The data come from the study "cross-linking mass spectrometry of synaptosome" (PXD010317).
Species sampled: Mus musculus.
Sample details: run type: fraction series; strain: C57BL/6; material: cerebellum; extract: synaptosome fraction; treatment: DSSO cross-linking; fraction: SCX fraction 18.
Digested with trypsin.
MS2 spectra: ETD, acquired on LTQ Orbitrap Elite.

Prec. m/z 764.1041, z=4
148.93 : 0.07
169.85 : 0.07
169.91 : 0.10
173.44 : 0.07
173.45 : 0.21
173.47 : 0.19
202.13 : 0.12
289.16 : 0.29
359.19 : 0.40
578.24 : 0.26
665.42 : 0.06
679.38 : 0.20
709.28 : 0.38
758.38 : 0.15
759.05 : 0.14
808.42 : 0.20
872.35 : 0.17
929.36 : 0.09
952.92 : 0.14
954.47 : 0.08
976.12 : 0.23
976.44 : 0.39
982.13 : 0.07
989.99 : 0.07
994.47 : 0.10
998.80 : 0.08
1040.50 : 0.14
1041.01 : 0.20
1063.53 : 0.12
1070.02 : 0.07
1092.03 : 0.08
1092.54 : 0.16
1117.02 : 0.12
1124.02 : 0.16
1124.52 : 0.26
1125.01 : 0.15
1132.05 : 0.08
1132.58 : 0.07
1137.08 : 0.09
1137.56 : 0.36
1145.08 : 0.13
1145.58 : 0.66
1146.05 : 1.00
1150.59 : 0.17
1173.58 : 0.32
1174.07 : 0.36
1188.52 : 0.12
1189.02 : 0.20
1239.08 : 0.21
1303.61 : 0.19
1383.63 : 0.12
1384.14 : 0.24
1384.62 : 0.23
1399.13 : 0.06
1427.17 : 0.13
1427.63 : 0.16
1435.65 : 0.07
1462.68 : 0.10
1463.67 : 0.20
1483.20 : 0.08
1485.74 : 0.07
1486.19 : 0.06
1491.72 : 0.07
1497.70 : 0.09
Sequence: [Gln->pyro-Glu]-QEPVKPEEGRDMANRIGAFGYMEC[Carbamidomethyl]SAK (prob. 0.99)
Modified residues: cyclisation to pyroglutamate on the N-terminus and carbamidomethylation on C24
Calculated monoisotopic mass: 3052.3841 Da
Error: +1.0 ppm
Backbone bonds with an ion: 16 of 26
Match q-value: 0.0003
From protein: Transforming protein RhoA (Rhoa, Q9QUI0)
Position in protein: 136-162
Organism: Mus musculus
Neutral mass: 3052.387 Da
Identified fragments: z(2) (202.13) | z(3) (289.16) | z(5) (578.24) | c(6) (679.38) | z(6) (709.28) | c(7) (808.42) | z(7) (872.35) | z(8) (929.36) | z(17)²⁺ (952.92) | c(17)²⁺ (954.47) | z(26)³⁺ (976.12) | c(18)²⁺ (989.99) | c(9) (994.47) | c(19)²⁺ (1063.53) | c(20)²⁺ (1092.03) | c(20)²⁺+i (1092.54) | c(10) (1150.59) | c(21)²⁺ (1173.58) | z(21)²⁺ (1188.52) | z(21)²⁺+i (1189.02) | c(22)²⁺ (1239.08) | c(23)²⁺ (1303.61) | c(24)²⁺ (1383.63) | c(24)²⁺+i (1384.14) | z(25)²⁺ (1399.13) | c(26)²⁺ (1462.68) | z(26)²⁺ (1463.67)